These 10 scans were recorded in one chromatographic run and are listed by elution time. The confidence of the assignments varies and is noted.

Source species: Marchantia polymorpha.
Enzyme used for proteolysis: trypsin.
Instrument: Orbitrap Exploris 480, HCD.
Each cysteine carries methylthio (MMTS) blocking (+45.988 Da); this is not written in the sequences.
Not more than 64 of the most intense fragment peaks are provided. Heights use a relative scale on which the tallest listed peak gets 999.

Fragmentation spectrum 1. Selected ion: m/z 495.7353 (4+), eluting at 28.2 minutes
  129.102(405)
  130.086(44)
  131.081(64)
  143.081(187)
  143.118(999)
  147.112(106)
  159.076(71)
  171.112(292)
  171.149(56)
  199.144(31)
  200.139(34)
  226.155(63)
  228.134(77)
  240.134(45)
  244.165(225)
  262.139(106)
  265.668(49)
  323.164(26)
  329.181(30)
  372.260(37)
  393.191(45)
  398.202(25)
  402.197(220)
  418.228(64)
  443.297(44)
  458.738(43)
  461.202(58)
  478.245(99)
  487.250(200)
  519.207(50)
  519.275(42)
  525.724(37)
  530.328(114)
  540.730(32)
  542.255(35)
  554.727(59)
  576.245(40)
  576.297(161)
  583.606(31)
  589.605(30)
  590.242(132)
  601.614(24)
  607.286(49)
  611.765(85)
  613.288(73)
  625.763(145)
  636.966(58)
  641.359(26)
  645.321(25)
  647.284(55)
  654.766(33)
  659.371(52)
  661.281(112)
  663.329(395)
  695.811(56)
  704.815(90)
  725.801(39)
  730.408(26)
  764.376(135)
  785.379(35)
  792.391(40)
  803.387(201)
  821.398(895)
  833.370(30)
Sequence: AAATEKPVDEEAAESAKPK plus a calcium ion in place of two protons (+37.947 Da), site not determined (90%)
Labelled peaks:
  129.102(405) y1-H2O
  130.086(44) y1-NH3
  131.081(64) ?
  143.081(187) b2
  143.118(999) ?
  147.112(106) y1
  159.076(71) ?
  171.112(292) ?
  171.149(56) ?
  199.144(31) ?
  200.139(34) ?
  226.155(63) y2-H2O
  228.134(77) ?
  240.134(45) ?
  244.165(225) y2
  262.139(106) ?
  265.668(49) y5++
  323.164(26) ?
  329.181(30) ?
  372.260(37) y3
  393.191(45) ?
  398.202(25) ?
  402.197(220) ?
  418.228(64) ?
  443.297(44) y4
  458.738(43) ?
  461.202(58) b9++
  478.245(99) ?
  487.250(200) ?
  519.207(50) ?
  519.275(42) ?
  525.724(37) b10++
  530.328(114) y5
  540.730(32) ?
  542.255(35) ?
  554.727(59) ?
  576.245(40) ?
  576.297(161) ?
  583.606(31) ?
  589.605(30) y16+++
  590.242(132) b11++
  601.614(24) ?
  607.286(49) ?
  611.765(85) ?
  613.288(73) y17+++
  625.763(145) b12++
  636.966(58) y18+++
  641.359(26) y6-H2O
  645.321(25) ?
  647.284(55) y12-H2O++
  654.766(33) ?
  659.371(52) y6
  661.281(112) b13++
  663.329(395) ?
  695.811(56) y13-H2O++
  704.815(90) y13++
  725.801(39) b14++
  730.408(26) y7
  764.376(135) ?
  785.379(35) ?
  792.391(40) ?
  803.387(201) ?
  821.398(895) ?
  833.370(30) ?

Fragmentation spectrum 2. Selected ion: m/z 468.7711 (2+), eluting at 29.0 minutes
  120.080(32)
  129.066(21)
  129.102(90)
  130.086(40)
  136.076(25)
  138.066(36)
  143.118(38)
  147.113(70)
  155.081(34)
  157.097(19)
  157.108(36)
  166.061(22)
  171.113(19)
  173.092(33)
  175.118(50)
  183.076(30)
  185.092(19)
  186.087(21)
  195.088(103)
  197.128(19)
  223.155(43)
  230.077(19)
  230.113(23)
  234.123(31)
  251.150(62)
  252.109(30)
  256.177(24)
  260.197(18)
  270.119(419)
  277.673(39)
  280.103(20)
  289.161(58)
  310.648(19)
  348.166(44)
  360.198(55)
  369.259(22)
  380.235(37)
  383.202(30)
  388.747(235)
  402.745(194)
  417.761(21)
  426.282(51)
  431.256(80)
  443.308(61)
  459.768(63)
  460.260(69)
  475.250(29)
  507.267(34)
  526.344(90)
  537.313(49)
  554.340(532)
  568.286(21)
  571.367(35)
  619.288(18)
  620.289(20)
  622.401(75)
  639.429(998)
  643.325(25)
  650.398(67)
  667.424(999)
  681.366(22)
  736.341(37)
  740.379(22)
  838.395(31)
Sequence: RVLGQLHGG (99%)
Modifications: none
Chemical formula: C40H69N15O11
Theoretical neutral mass: 935.5301 Da
Labelled peaks:
  120.080(32) ?
  129.066(21) ?
  129.102(90) ?
  130.086(40) ?
  136.076(25) ?
  138.066(36) ?
  143.118(38) internal-LG-CO
  147.113(70) ?
  155.081(34) ?
  157.097(19) ?
  157.108(36) ?
  166.061(22) ?
  171.113(19) internal-LG
  173.092(33) ?
  175.118(50) ?
  183.076(30) ?
  185.092(19) ?
  186.087(21) internal-GQ
  195.088(103) internal-HG
  197.128(19) ?
  223.155(43) internal-LH-CO
  230.077(19) ?
  230.113(23) ?
  234.123(31) ?
  251.150(62) internal-LH
  252.109(30) y3-H2O
  256.177(24) b2
  260.197(18) ?
  270.119(419) y3
  277.673(39) b5++
  280.103(20) ?
  289.161(58) ?
  310.648(19) ?
  348.166(44) ?
  360.198(55) ?
  369.259(22) b3
  380.235(37) ?
  383.202(30) y4
  388.747(235) ?
  402.745(194) b7++
  417.761(21) ?
  426.282(51) b4
  431.256(80) b8++
  443.308(61) ?
  459.768(63) precursor-H2O++
  460.260(69) precursor-NH3++
  475.250(29) ?
  507.267(34) ?
  526.344(90) a5
  537.313(49) b5-NH3
  554.340(532) b5
  568.286(21) y6
  571.367(35) ?
  619.288(18) ?
  620.289(20) ?
  622.401(75) ?
  639.429(998) a6
  643.325(25) ?
  650.398(67) b6-NH3
  667.424(999) b6
  681.366(22) y7
  736.341(37) ?
  740.379(22) ?
  838.395(31) ?

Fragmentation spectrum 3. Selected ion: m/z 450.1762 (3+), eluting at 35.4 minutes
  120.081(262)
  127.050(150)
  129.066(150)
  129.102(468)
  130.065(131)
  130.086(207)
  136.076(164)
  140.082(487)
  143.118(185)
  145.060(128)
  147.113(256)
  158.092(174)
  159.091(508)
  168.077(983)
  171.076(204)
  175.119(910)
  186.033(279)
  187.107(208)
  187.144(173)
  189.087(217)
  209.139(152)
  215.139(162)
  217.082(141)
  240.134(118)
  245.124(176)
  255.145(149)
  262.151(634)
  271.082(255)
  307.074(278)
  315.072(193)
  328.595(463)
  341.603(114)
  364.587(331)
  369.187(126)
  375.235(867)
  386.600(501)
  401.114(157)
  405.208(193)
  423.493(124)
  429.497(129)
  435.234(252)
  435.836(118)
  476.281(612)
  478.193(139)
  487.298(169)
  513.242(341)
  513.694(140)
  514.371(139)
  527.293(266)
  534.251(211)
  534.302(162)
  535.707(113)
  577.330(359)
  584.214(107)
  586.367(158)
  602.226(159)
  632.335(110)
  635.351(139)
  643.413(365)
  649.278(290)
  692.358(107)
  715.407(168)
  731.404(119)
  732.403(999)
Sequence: TDDTADDTTLSR with a calcium ion in place of two protons (+37.947 Da); the site is not settled (90%)
Protein match: Uncharacterized protein (AXG93_2381s1380, A0A176VQ56)
Labelled peaks:
  120.081(262) ?
  127.050(150) ?
  129.066(150) ?
  129.102(468) ?
  130.065(131) ?
  130.086(207) ?
  136.076(164) ?
  140.082(487) ?
  143.118(185) ?
  145.060(128) ?
  147.113(256) ?
  158.092(174) y1-NH3
  159.091(508) ?
  168.077(983) ?
  171.076(204) ?
  175.119(910) y1
  186.033(279) ?
  187.107(208) ?
  187.144(173) ?
  189.087(217) a2
  209.139(152) ?
  215.139(162) ?
  217.082(141) b2
  240.134(118) ?
  245.124(176) y2-NH3
  255.145(149) ?
  262.151(634) y2
  271.082(255) ?
  307.074(278) ?
  315.072(193) ?
  328.595(463) ?
  341.603(114) ?
  364.587(331) ?
  369.187(126) ?
  375.235(867) y3
  386.600(501) ?
  401.114(157) ?
  405.208(193) ?
  423.493(124) ?
  429.497(129) ?
  435.234(252) ?
  435.836(118) ?
  476.281(612) y4
  478.193(139) ?
  487.298(169) ?
  513.242(341) ?
  513.694(140) ?
  514.371(139) ?
  527.293(266) ?
  534.251(211) ?
  534.302(162) ?
  535.707(113) ?
  577.330(359) y5
  584.214(107) ?
  586.367(158) ?
  602.226(159) ?
  632.335(110) ?
  635.351(139) ?
  643.413(365) ?
  649.278(290) ?
  692.358(107) y6
  715.407(168) ?
  731.404(119) ?
  732.403(999) ?

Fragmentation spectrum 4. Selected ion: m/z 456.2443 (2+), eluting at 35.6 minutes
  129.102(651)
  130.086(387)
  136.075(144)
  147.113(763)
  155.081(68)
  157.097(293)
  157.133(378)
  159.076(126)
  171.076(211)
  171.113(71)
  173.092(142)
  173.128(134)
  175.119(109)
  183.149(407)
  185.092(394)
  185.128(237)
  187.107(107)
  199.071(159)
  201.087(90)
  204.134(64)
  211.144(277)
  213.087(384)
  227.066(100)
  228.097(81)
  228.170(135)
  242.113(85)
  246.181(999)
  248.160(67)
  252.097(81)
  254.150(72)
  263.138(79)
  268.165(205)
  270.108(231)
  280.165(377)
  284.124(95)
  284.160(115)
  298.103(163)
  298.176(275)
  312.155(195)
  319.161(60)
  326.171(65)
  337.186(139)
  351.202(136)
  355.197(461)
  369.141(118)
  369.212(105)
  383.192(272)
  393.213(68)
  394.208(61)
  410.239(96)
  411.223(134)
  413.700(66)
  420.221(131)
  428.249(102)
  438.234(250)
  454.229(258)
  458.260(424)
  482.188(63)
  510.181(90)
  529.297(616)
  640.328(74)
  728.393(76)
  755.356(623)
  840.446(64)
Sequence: ALSE[-18.0106]APDVK (55%); else ALS[-18.0106]EAPDVK (35%)
Too few site-determining ions to place the modification firmly.
Labelled peaks, assuming the first:
  129.102(651) y1-H2O
  130.086(387) y1-NH3
  136.075(144) ?
  147.113(763) y1
  155.081(68) ?
  157.097(293) ?
  157.133(378) a2
  159.076(126) ?
  171.076(211) ?
  171.113(71) ?
  173.092(142) ?
  173.128(134) ?
  175.119(109) ?
  183.149(407) ?
  185.092(394) ?
  185.128(237) b2
  187.107(107) ?
  199.071(159) ?
  201.087(90) ?
  204.134(64) ?
  211.144(277) ?
  213.087(384) ?
  227.066(100) ?
  228.097(81) ?
  228.170(135) y2-H2O
  242.113(85) ?
  246.181(999) y2
  248.160(67) ?
  252.097(81) internal-SE[-18.0106]A-H2O
  254.150(72) b3-H2O
  263.138(79) ?
  268.165(205) ?
  270.108(231) internal-SE[-18.0106]A
  280.165(377) ?
  284.124(95) internal-APD
  284.160(115) ?
  298.103(163) ?
  298.176(275) ?
  312.155(195) y6-NH3++
  319.161(60) ?
  326.171(65) ?
  337.186(139) ?
  351.202(136) ?
  355.197(461) a4
  369.141(118) ?
  369.212(105) ?
  383.192(272) b4
  393.213(68) ?
  394.208(61) ?
  410.239(96) ?
  411.223(134) ?
  413.700(66) ?
  420.221(131) ?
  428.249(102) ?
  438.234(250) ?
  454.229(258) b5
  458.260(424) y4
  482.188(63) ?
  510.181(90) ?
  529.297(616) y5
  640.328(74) y6
  728.393(76) ?
  755.356(623) ?
  840.446(64) y8

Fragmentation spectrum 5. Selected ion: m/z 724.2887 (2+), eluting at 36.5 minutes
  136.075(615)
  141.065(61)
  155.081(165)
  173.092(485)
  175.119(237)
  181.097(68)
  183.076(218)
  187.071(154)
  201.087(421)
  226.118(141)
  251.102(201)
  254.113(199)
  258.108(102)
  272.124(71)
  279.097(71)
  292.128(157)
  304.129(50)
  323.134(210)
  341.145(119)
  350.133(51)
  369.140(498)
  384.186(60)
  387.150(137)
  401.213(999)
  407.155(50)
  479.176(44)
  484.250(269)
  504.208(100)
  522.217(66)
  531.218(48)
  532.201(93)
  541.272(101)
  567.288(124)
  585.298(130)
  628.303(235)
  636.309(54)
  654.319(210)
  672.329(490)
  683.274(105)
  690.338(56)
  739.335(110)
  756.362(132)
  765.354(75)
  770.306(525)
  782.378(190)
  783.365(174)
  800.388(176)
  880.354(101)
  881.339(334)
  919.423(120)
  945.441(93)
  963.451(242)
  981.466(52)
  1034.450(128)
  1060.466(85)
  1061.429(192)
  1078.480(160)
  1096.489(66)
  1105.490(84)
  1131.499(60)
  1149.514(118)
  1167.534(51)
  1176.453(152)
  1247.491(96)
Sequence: EAADYQSTT[+79.9663]PER (95%)
Modifications: phosphorylation on T9
Chemical formula: C56H87N16O27P
Theoretical neutral mass: 1446.5664 Da
Protein match: LysM domain-containing protein (AXG93_4448s1050, A0A176VD03)
Labelled peaks:
  136.075(615) immonium Y
  141.065(61) ?
  155.081(165) ?
  173.092(485) a2
  175.119(237) y1
  181.097(68) ?
  183.076(218) b2-H2O
  187.071(154) internal-AD
  201.087(421) b2
  226.118(141) ?
  251.102(201) internal-DY-CO
  254.113(199) b3-H2O
  258.108(102) internal-AAD
  272.124(71) b3
  279.097(71) internal-DY
  292.128(157) internal-YQ
  304.129(50) ?
  323.134(210) ?
  341.145(119) ?
  350.133(51) internal-ADY
  369.140(498) b4-H2O
  384.186(60) y3-NH3
  387.150(137) b4
  401.213(999) y3
  407.155(50) internal-DYQ
  479.176(44) ?
  484.250(269) y4-H3PO4
  504.208(100) ?
  522.217(66) y8-H2O++
  531.218(48) y8++
  532.201(93) b5-H2O
  541.272(101) ?
  567.288(124) ?
  585.298(130) y5-H3PO4
  628.303(235) ?
  636.309(54) ?
  654.319(210) ?
  672.329(490) y6-H3PO4
  683.274(105) y5
  690.338(56) ?
  739.335(110) ?
  756.362(132) ?
  765.354(75) ?
  770.306(525) y6
  782.378(190) ?
  783.365(174) ?
  800.388(176) y7-H3PO4
  880.354(101) y7-H2O
  881.339(334) y7-NH3
  919.423(120) ?
  945.441(93) ?
  963.451(242) y8-H3PO4
  981.466(52) ?
  1034.450(128) ?
  1060.466(85) ?
  1061.429(192) y8
  1078.480(160) y9-H3PO4
  1096.489(66) ?
  1105.490(84) ?
  1131.499(60) ?
  1149.514(118) y10-H3PO4
  1167.534(51) ?
  1176.453(152) y9
  1247.491(96) y10

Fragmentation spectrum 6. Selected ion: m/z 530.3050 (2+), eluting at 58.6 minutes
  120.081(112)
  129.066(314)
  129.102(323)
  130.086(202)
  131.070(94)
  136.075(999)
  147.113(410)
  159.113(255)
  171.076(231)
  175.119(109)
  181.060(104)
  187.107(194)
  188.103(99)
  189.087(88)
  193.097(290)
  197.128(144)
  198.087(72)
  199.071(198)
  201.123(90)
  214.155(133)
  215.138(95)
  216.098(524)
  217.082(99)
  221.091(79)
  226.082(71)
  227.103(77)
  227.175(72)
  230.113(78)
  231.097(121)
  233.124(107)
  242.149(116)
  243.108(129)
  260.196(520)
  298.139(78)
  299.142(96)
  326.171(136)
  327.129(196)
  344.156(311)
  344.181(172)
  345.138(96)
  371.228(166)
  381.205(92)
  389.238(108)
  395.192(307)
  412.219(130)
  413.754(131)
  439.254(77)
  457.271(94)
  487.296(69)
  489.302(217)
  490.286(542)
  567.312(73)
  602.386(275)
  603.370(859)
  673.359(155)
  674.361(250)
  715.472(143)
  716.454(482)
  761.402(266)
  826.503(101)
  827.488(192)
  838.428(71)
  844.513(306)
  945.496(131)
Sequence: TNQIITQ[+0.9840]LK (99%)
Modifications: deamidation on Q7
Chemical formula: C46H82N12O16
Theoretical neutral mass: 1058.5972 Da
Labelled peaks:
  120.081(112) ?
  129.066(314) ?
  129.102(323) y1-H2O
  130.086(202) y1-NH3
  131.070(94) ?
  136.075(999) ?
  147.113(410) y1
  159.113(255) ?
  171.076(231) ?
  175.119(109) ?
  181.060(104) ?
  187.107(194) ?
  188.103(99) a2
  189.087(88) ?
  193.097(290) ?
  197.128(144) internal-IT-H2O
  198.087(72) b2-H2O
  199.071(198) b2-NH3
  201.123(90) ?
  214.155(133) internal-QI-CO
  215.138(95) internal-IT
  216.098(524) b2
  217.082(99) ?
  221.091(79) ?
  226.082(71) ?
  227.103(77) ?
  227.175(72) internal-II
  230.113(78) ?
  231.097(121) internal-TQ[+0.9840]
  233.124(107) ?
  242.149(116) internal-QI
  243.108(129) internal-NQ
  260.196(520) y2
  298.139(78) ?
  299.142(96) ?
  326.171(136) internal-ITQ[+0.9840]-H2O
  327.129(196) b3-NH3
  344.156(311) b3
  344.181(172) internal-ITQ[+0.9840]
  345.138(96) ?
  371.228(166) y3-H2O
  381.205(92) ?
  389.238(108) y3
  395.192(307) ?
  412.219(130) ?
  413.754(131) y7-H2O++
  439.254(77) ?
  457.271(94) ?
  487.296(69) ?
  489.302(217) ?
  490.286(542) y4
  567.312(73) ?
  602.386(275) ?
  603.370(859) y5
  673.359(155) ?
  674.361(250) ?
  715.472(143) ?
  716.454(482) y6
  761.402(266) ?
  826.503(101) y7-H2O
  827.488(192) y7-NH3
  838.428(71) ?
  844.513(306) y7
  945.496(131) ?

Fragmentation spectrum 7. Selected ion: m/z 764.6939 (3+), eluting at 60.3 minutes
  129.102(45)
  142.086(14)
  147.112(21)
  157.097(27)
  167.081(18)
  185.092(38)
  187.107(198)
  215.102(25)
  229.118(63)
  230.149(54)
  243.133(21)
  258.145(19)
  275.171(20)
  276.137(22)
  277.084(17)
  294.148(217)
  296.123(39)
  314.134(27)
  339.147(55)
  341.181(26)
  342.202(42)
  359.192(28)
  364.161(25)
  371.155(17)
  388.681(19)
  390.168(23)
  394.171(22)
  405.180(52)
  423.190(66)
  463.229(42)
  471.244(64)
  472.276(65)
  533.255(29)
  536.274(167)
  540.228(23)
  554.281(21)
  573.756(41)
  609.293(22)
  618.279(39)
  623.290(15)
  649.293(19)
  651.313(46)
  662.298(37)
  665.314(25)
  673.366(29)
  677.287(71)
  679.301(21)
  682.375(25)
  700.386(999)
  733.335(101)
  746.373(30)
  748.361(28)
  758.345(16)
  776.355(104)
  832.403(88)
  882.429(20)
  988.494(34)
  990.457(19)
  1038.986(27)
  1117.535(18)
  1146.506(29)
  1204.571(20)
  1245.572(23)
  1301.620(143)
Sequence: DVPSEPEHVPSEGVVAEEEQK with an M+1 precursor (99%)
Modifications: none
Chemical formula: C97H151N25O39
Theoretical neutral mass: 2290.0601 Da
Protein match: AIG1-type G domain-containing protein (AXG93_3296s1110, A0A176WM66)
Labelled peaks:
  129.102(45) y1-H2O
  142.086(14) ?
  147.112(21) y1
  157.097(27) ?
  167.081(18) ?
  185.092(38) ?
  187.107(198) a2
  215.102(25) b2
  229.118(63) ?
  230.149(54) ?
  243.133(21) ?
  258.145(19) y2-NH3
  275.171(20) y2
  276.137(22) ?
  277.084(17) ?
  294.148(217) b3-H2O
  296.123(39) internal-PSE-H2O
  314.134(27) internal-PSE
  339.147(55) ?
  341.181(26) ?
  342.202(42) ?
  359.192(28) ?
  364.161(25) internal-PEH
  371.155(17) internal-PSEG
  388.681(19) ?
  390.168(23) ?
  394.171(22) ?
  405.180(52) ?
  423.190(66) ?
  463.229(42) internal-PEHV
  471.244(64) ?
  472.276(65) ?
  533.255(29) y4
  536.274(167) ?
  540.228(23) internal-PSEPE
  554.281(21) ?
  573.756(41) ?
  609.293(22) ?
  618.279(39) ?
  623.290(15) ?
  649.293(19) ?
  651.313(46) y12++
  662.298(37) y5
  665.314(25) ?
  673.366(29) ?
  677.287(71) internal-PSEPEH
  679.301(21) ?
  682.375(25) ?
  700.386(999) ?
  733.335(101) y6
  746.373(30) ?
  748.361(28) ?
  758.345(16) ?
  776.355(104) ?
  832.403(88) y7
  882.429(20) y16++
  988.494(34) y9
  990.457(19) b9
  1038.986(27) y19++
  1117.535(18) y10
  1146.506(29) ?
  1204.571(20) y11
  1245.572(23) ?
  1301.620(143) y12

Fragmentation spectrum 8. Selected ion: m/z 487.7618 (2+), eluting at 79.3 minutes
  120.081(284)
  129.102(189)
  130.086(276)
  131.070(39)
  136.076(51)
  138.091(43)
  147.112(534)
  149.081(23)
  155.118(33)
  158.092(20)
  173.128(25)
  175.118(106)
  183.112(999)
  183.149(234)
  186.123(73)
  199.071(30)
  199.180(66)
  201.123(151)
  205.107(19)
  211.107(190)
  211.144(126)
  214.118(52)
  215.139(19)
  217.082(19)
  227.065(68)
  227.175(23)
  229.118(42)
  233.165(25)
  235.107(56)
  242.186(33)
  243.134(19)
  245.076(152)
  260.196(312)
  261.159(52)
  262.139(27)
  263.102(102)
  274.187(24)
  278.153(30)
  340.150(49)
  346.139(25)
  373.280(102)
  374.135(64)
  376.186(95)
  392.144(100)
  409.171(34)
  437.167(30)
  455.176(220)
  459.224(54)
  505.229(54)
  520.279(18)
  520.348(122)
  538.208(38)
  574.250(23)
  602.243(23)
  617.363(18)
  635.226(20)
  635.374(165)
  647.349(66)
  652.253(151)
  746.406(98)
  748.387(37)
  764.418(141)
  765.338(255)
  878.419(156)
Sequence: E[-18.0106]VEDFLIK (60%); else EVE[-18.0106]DFLIK (30%)
Too few site-determining ions to place the modification firmly.
Protein match: Uncharacterized protein (AXG93_163s1270, A0A176VCA7)
Labelled peaks, assuming the first:
  120.081(284) immonium F
  129.102(189) y1-H2O
  130.086(276) y1-NH3
  131.070(39) ?
  136.076(51) ?
  138.091(43) ?
  147.112(534) y1
  149.081(23) ?
  155.118(33) ?
  158.092(20) ?
  173.128(25) ?
  175.118(106) ?
  183.112(999) a2
  183.149(234) ?
  186.123(73) ?
  199.071(30) ?
  199.180(66) internal-LI-CO
  201.123(151) internal-VE-CO
  205.107(19) ?
  211.107(190) b2
  211.144(126) ?
  214.118(52) ?
  215.139(19) ?
  217.082(19) internal-ED-CO
  227.065(68) internal-ED-H2O
  227.175(23) internal-LI
  229.118(42) internal-VE
  233.165(25) internal-FL-CO
  235.107(56) internal-DF-CO
  242.186(33) y2-H2O
  243.134(19) ?
  245.076(152) internal-ED
  260.196(312) y2
  261.159(52) internal-FL
  262.139(27) ?
  263.102(102) internal-DF
  274.187(24) ?
  278.153(30) ?
  340.150(49) b3
  346.139(25) ?
  373.280(102) y3
  374.135(64) internal-EDF-H2O
  376.186(95) internal-DFL
  392.144(100) internal-EDF
  409.171(34) ?
  437.167(30) b4-H2O
  455.176(220) b4
  459.224(54) ?
  505.229(54) internal-EDFL
  520.279(18) ?
  520.348(122) y4
  538.208(38) ?
  574.250(23) a5
  602.243(23) b5
  617.363(18) y5-H2O
  635.226(20) ?
  635.374(165) y5
  647.349(66) ?
  652.253(151) ?
  746.406(98) y6-H2O
  748.387(37) ?
  764.418(141) y6
  765.338(255) ?
  878.419(156) ?

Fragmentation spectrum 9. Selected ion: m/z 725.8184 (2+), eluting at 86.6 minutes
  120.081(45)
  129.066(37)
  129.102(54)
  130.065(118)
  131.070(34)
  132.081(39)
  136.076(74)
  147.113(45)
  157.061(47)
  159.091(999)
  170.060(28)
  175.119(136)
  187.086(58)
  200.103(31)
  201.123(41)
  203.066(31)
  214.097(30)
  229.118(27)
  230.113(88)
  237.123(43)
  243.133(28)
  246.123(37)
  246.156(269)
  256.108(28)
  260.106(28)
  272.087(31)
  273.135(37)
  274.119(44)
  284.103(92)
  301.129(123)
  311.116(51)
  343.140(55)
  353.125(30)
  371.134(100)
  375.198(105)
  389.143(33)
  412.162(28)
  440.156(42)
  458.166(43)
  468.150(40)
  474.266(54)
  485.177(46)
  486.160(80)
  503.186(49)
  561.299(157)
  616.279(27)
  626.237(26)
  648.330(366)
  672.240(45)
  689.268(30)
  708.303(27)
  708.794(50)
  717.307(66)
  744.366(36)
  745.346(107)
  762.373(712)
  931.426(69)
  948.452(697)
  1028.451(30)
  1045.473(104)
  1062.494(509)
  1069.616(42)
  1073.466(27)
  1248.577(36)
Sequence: N[+0.9840]SWNWNSSVEAR (98%)
Modifications: deamidation on N1
Chemical formula: C62H87N19O22
Theoretical neutral mass: 1449.6273 Da
Labelled peaks:
  120.081(45) ?
  129.066(37) ?
  129.102(54) ?
  130.065(118) ?
  131.070(34) ?
  132.081(39) ?
  136.076(74) ?
  147.113(45) ?
  157.061(47) ?
  159.091(999) immonium W
  170.060(28) ?
  175.119(136) y1
  187.086(58) ?
  200.103(31) ?
  201.123(41) internal-VE-CO
  203.066(31) b2
  214.097(30) ?
  229.118(27) internal-VE
  230.113(88) ?
  237.123(43) ?
  243.133(28) ?
  246.123(37) internal-SW-CO
  246.156(269) y2
  256.108(28) internal-SW-H2O
  260.106(28) ?
  272.087(31) ?
  273.135(37) internal-WN-CO
  274.119(44) internal-SW
  284.103(92) ?
  301.129(123) internal-WN
  311.116(51) ?
  343.140(55) ?
  353.125(30) ?
  371.134(100) b3-H2O
  375.198(105) y3
  389.143(33) b3
  412.162(28) ?
  440.156(42) ?
  458.166(43) ?
  468.150(40) ?
  474.266(54) y4
  485.177(46) b4-H2O
  486.160(80) b4-NH3
  503.186(49) b4
  561.299(157) y5
  616.279(27) y10-NH3++
  626.237(26) ?
  648.330(366) y6
  672.240(45) b5-NH3
  689.268(30) b5
  708.303(27) ?
  708.794(50) ?
  717.307(66) precursor-NH3++
  744.366(36) y7-H2O
  745.346(107) y7-NH3
  762.373(712) y7
  931.426(69) y8-NH3
  948.452(697) y8
  1028.451(30) ?
  1045.473(104) y9-NH3
  1062.494(509) y9
  1069.616(42) ?
  1073.466(27) ?
  1248.577(36) y10

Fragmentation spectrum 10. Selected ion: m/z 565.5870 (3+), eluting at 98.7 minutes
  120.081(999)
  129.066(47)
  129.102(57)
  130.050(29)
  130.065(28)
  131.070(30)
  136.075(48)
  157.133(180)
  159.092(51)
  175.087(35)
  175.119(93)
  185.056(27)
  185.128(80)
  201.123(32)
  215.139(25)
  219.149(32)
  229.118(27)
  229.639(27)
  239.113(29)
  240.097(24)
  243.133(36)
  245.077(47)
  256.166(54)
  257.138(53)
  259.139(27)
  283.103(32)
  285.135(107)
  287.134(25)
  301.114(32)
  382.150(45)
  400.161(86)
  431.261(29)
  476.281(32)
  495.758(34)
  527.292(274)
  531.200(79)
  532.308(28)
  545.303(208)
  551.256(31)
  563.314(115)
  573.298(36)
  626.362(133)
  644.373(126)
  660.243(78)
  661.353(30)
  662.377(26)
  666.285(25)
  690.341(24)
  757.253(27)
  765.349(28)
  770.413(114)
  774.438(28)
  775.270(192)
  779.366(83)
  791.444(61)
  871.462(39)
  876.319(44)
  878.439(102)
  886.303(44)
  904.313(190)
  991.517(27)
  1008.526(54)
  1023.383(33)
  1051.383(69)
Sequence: unidentified